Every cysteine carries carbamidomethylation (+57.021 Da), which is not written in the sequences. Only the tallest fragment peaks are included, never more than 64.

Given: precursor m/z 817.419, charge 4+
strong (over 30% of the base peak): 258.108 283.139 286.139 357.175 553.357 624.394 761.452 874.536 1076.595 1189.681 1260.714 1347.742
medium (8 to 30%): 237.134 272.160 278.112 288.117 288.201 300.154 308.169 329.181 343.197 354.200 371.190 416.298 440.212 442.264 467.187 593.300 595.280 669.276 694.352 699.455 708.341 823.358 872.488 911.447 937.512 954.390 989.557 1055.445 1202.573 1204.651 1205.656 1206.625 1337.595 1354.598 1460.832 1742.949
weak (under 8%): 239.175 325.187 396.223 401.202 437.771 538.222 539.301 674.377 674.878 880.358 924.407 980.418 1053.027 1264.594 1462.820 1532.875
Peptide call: VADALTNAVAHVDDMPN(+0.98)ALSALSDLHAHKLR
Estimated confidence: possible
Alternatives: VADALTN(+0.98)AVAHVDDMPNALSALSDLHAHKLR, possible; VADALTNAVAHVDDMPNALSALSDLHAHKLR picked at isotope +1, unlikely
Protein: Hemoglobin subunit alpha (HBA1, P69905); Measured neutral mass: 3265.647 Da
Ions assigned (first sequence): 237.134 HV internal, 258.108 ADA internal, 272.160 ALS internal, 286.139 b3, 288.201 y2, 300.154 DAL internal, 308.169 VAH internal, 329.181 a4, 343.197 ALSA internal, 357.175 b4, 371.190 ADAL internal, 401.202 DALT internal, 416.298 y3, 437.771 y7^2, 467.187 HVDD internal, 553.357 y4, 624.394 y5, 674.377 y12^2, 674.878 y12^2 isotope, 761.452 y6, 874.536 y7, 989.557 y8, 1053.027 y19^2, 1076.595 y9, 1189.681 y10, 1260.714 y11, 1347.742 y12, 1460.832 y13

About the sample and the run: The biological source of the sample is Homo sapiens. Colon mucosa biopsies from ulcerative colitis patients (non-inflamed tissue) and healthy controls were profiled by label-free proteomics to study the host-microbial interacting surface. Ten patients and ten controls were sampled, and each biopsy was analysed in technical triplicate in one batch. Conditions of this sample: material: colon mucosa biopsy (sigmoid); clinical group: ulcerative colitis (non-inflamed tissue); method: nanoLC C18, Q Exactive Plus, positive DDA, label-free. The protease here was trypsin. Fragmentation mode: HCD.